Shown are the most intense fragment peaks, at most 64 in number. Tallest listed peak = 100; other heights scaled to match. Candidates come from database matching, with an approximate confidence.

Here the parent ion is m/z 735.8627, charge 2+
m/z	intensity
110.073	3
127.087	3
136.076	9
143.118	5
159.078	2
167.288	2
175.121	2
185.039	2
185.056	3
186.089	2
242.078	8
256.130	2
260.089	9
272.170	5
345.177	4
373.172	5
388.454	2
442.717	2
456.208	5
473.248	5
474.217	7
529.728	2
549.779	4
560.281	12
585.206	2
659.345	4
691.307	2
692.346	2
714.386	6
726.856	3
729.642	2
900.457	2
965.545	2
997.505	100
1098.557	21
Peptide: DSGLTPE(cam)QISNPR
Assignment confidence: 90%
Formula: C60H99N19O24; Calculated mass: 1469.7110 Da; Precursor error: -0.1 ppm; Explained intensity: 75%; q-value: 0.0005; Source protein: 3-oxoacyl-[acyl-carrier-protein] synthase 1 (fabB, Q02K94); Location: 85-97; Protein's organism: Pseudomonas aeruginosa; Neutral mass: 1469.711 Da
Peaks accounted for:
mz,ion
997.505,y8
1098.557,y9
260.089,b3
242.078,b3-H2O
474.217,b5
714.386,y6
373.172,b4
272.170,y2
456.208,b5-H2O
473.248,y4
345.177,a4
549.779,y9²⁺
726.856,precursor-H2O²⁺
185.056,b2-H2O
900.457,y7
175.121,y1

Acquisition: Sample species: Pseudomonas aeruginosa BWHPSA046. Sample details: strain: PAO1; material: total cell lysate; extract: streptavidin enrichment of desthiobiotin-clicked proteins. Cleavage enzyme: trypsin. Acquisition instrument: Q Exactive Plus. These are deconvoluted peaks, so an ion of higher charge, the precursor included, can appear at its 1+ m/z.